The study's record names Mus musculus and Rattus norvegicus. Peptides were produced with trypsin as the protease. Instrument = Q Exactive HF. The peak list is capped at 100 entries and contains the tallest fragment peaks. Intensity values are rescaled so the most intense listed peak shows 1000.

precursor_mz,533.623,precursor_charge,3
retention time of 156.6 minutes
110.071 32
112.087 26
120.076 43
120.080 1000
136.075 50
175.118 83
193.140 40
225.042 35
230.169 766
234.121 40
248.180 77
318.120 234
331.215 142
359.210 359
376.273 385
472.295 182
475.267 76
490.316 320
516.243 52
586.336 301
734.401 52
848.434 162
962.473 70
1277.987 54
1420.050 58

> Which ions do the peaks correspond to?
[(120.080, "imm F"), (230.169, "cleaved tag"), (376.273, "y1+"), (359.210, "b1+"), (490.316, "y2+"), (586.336, "b3+"), (472.295, "b2+"), (848.434, "b5+"), (331.215, "a1+"), (962.473, "b6+"), (734.401, "y4-NH3+")]

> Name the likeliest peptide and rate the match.
[TMT6plex]-EINFDNFNK[TMT6plex] - 0.99